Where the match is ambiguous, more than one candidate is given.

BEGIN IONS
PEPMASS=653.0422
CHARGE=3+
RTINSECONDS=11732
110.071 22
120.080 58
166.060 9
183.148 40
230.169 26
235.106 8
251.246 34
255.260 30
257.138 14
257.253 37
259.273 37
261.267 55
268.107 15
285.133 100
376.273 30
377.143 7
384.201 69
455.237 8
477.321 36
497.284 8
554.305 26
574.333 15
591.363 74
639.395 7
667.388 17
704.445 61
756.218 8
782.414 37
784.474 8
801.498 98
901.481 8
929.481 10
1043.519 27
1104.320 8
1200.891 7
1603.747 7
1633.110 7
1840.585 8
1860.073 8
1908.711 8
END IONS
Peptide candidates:
  FHVLGIDFNIPLNTK[TMT6plex]: 0.99
PTMs: a TMT 6/10/11-plex tag on K15
Formula: C90[13C]4H146N21[15N]O23
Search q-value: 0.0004
Precursor neutral mass: 1956.105 Da
Order not shown by the fragments: F1-H2
Peak identities: immonium H at 110.07; immonium F at 120.08; whole tag at 230.17; a2 at 257.14; b2 at 285.13; y1 at 376.27; int(DFN) at 377.14; b3 at 384.20; y2 at 477.32; b4 at 497.28; b5 at 554.31; y3-NH3 at 574.33; y3 at 591.36; a6 at 639.40; b6 at 667.39; y4 at 704.45; b7 at 782.41; y5-NH3 at 784.47; y5 at 801.50; a8 at 901.48; b8 at 929.48; b9 at 1043.52

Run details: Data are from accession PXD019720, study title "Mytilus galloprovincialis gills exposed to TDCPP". The sample comes from Mytilus galloprovincialis. Sample conditions: run type: fraction series; material: gills; mixed conditions: control, solvent control (acetone) and TDCPP 10 µg/L at 7 and 28 days; extract: high pH reversed-phase peptide fraction; fraction: fraction 7. Protein digestion was performed with trypsin. Data acquired on LTQ Orbitrap Elite.